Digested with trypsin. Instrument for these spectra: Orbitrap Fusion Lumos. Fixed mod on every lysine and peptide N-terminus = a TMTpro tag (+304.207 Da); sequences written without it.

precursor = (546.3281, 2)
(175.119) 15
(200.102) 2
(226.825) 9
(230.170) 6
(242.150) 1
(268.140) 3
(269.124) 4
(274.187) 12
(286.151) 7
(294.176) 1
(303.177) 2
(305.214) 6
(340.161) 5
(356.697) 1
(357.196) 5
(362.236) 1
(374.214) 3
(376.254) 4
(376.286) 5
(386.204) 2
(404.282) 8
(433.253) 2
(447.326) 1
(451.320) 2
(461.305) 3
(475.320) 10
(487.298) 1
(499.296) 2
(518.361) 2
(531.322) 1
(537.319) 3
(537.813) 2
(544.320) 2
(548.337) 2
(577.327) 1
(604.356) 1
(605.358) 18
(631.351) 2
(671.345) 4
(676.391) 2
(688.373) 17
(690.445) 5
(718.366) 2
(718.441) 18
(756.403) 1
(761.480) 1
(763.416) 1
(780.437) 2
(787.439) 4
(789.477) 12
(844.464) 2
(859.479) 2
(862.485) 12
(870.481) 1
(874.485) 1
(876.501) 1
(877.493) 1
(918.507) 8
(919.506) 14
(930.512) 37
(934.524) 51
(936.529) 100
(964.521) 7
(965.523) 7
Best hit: VGSGLAQR
Probability correct: 99%
Mods: only the fixed ones
Chemical formula: C40[13C]7H83N13[15N]2O14
Backbone bonds with an ion: 7 of 7
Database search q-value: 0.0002
Order not fixed by the main ion series: none
Peak annotations: 718.44 is b5; 605.36 is b4; 688.37 is y7; 175.12 is y1; 789.48 is b6; 404.28 is b1; 286.15 is y2-NH3; 305.21 is whole tag; 690.45 is a5; 376.29 is a1; 671.35 is y7-NH3; 374.21 is y3; 461.31 is b2; 537.32 is precursor-H2O^2; 631.35 is y6; 303.18 is y2; 544.32 is y5; 548.34 is b3; 537.81 is precursor-NH3^2; 487.30 is y4; 242.15 is int. GLA; 761.48 is a6